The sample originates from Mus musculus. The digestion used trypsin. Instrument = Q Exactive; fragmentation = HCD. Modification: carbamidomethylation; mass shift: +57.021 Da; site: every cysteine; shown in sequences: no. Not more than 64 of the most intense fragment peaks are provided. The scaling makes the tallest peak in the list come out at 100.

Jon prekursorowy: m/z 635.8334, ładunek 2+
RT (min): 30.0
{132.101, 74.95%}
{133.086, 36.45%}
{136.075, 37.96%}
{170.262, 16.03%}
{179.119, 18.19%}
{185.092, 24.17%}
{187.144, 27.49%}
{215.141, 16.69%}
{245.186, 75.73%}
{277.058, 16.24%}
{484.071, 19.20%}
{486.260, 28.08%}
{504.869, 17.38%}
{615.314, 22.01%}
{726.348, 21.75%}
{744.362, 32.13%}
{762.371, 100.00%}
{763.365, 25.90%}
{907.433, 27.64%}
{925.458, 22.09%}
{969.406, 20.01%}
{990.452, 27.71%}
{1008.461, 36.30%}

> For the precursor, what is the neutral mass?
Take the m/z, subtract 1.00728, multiply what remains by 2, and you get 1269.652 Da.

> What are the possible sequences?
SPSITFEYTLL [99%]

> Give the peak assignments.
- 132.101: y1
- 136.075: immonium Y
- 185.092: b2
- 187.144: int IT-CO
- 215.141: int IT
- 245.186: y2
- 486.260: b5
- 615.314: b6-H2O
- 744.362: b7-H2O
- 762.371: b7
- 907.433: b8-H2O
- 1008.461: b9-H2O

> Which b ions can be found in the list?
b2, b5 and b7.

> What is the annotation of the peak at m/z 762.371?
The signal at m/z 762.371 is annotated b7: the first 7 residues (SPSITFE), charge 1+.

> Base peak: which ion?
For m/z 762.371, the assignment is b7: the first 7 residues (SPSITFE), charge 1+.